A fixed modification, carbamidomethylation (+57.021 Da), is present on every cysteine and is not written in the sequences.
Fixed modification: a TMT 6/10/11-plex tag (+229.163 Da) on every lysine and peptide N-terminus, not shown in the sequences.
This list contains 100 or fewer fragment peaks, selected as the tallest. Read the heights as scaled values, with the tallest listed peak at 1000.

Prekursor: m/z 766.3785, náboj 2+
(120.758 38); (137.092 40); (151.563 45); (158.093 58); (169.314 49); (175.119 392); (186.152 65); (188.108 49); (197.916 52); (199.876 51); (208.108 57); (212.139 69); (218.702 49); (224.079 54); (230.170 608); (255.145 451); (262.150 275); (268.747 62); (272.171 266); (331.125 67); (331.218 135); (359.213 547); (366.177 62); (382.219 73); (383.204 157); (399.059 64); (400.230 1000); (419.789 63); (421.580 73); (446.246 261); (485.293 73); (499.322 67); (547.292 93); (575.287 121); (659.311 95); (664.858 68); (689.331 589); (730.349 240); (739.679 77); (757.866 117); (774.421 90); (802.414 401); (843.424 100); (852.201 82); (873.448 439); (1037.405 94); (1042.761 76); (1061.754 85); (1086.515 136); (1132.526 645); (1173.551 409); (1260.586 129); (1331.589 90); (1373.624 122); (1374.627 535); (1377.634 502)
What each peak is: y1-NH3+ at 158.093, y1+ at 175.119, whole tag at 230.170, y2-NH3+ at 255.145, y2+ at 272.171, SEN internal at 331.125, a1+ at 331.218, b1+ at 359.213, y3-H2O+ at 382.219, y3-NH3+ at 383.204, y3+ at 400.230, b2+ at 446.246, a3+ at 547.292, b3+ at 575.287, y6+ at 659.311, b4+ at 689.331, y7+ at 730.349, p-NH3++ at 757.866, a5+ at 774.421, b5+ at 802.414, y8+ at 843.424, b6+ at 873.448, y10+ at 1086.515, b9+ at 1132.526, y11+ at 1173.551, b10+ at 1260.586
Top hit: ESENLASGDQPR
Match confidence: confident, 99%
Mods: only the fixed ones
Theoretical neutral mass: 1530.7477 Da
Mass error: -3.4 ppm
Share of listed intensity explained: 71%
Source protein: tRNA (guanine(26)-N(2))-dimethyltransferase (TRMT1, Q9NXH9)
Protein's organism: Homo sapiens

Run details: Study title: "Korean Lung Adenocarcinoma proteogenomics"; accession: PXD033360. organism=Homo sapiens. Enzymatic digestion was performed using trypsin. Tandem mass spectra were obtained on Q Exactive by means of HCD fragmentation.